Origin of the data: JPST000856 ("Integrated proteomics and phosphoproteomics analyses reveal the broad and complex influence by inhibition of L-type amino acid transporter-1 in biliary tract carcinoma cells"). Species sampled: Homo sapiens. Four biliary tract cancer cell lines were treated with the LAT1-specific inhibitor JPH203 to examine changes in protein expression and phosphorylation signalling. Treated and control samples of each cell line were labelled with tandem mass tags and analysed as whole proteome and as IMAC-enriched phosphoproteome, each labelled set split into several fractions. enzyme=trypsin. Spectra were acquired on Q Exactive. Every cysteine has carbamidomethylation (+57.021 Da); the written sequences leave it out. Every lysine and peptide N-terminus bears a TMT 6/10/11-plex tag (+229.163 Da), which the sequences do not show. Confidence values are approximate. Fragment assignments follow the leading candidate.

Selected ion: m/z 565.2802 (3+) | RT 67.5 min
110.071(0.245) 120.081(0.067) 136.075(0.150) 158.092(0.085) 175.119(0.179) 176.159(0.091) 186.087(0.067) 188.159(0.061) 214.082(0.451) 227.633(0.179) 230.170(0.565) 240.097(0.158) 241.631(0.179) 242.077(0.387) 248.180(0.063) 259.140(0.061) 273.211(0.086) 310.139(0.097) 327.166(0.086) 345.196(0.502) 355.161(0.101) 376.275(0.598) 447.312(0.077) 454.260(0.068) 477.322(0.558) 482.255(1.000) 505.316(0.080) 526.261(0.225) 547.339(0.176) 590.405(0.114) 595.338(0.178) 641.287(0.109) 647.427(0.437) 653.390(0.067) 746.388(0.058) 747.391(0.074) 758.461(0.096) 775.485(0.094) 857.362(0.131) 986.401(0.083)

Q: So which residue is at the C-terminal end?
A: Arginine (R)

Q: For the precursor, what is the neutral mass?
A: With 1.00728 as the proton mass, (m/z − 1.00728) × 3 = 1692.819 Da.

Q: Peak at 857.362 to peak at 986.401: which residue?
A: Gap: 129.039 | Match: glutamate (E) | Residue mass: 129.043

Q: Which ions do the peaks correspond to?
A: imm H = 110.07; imm Y = 136.08; y1-NH3 = 158.09; y1 = 175.12; cleaved tag = 230.17; b2++ = 241.63; y2-NH3 = 259.14; b1 = 345.20; a2 = 454.26; b2 = 482.26; y4 = 526.26; b3 = 595.34; y5 = 641.29; y7 = 857.36; y8 = 986.40

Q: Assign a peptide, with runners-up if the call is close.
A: N[+0.9840]HLLESEDSYTR (firm, 99%)

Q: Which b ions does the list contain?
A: b1, b2 and b3.

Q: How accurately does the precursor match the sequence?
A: The theoretical value, m/z 565.2792, yields a relative error of +1.8 ppm.

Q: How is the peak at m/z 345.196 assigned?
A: For m/z 345.196, the assignment is b1: the first residue (N), charge 1+.